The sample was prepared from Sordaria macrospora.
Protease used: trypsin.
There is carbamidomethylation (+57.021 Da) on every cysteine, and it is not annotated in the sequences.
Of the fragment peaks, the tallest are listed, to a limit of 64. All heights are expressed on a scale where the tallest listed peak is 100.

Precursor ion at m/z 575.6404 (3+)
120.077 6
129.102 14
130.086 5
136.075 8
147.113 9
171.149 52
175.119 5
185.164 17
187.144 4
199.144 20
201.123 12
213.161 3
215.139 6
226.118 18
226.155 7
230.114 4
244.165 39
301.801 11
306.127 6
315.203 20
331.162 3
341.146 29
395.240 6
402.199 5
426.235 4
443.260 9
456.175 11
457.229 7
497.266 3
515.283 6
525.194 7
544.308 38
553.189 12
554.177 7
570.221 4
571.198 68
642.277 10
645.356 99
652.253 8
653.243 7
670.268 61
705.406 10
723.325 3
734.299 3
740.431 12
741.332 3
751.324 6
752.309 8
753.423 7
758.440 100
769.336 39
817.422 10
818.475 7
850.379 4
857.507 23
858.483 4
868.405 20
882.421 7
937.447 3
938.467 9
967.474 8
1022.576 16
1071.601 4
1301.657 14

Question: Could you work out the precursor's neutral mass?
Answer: 1723.899 Da, calculated as (m/z − 1.00728) × 3.

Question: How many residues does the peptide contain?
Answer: Number of residues: 16.

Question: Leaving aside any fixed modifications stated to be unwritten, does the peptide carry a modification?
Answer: Yes, it carries deamidation on N6.

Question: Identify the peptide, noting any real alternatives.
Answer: VVPQDN[Deamidated]DVVLTTQAPK
Est. probability: 85%
Competing matches: VVPQ[Deamidated]DNDVVLTTQAPK - 5%
Localization is not certain.

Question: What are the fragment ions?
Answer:
758.440 y7
645.356 y6
571.198 int PQDN[Deamidated]D
670.268 int PQDN[Deamidated]DV
171.149 a2
769.336 b7
244.165 y2
544.308 y5
341.146 int PQD
857.507 y8
199.144 b2
868.405 b8
315.203 y3
226.118 int PQ
185.164 int VL-CO
129.102 y1-H2O
1301.657 y12
740.431 y7-H2O
456.175 int PQDN[Deamidated]
147.113 y1
443.260 y4
967.474 b9
752.309 b7-NH3
226.155 y2-H2O
751.324 b7-H2O
215.139 int LT
130.086 y1-NH3
402.199 int TTQA
187.144 int LT-CO
1071.601 y10
426.235 y4-NH3
230.114 int TQ
331.162 int TTQ
213.161 int VL

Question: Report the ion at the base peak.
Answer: That peak, m/z 758.440, is y7: the last 7 residues (LTTQAPK), charge 1+.

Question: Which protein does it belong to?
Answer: Uncharacterized protein (SMACR_07028, A0A8S8ZYH4), residues 42 to 57.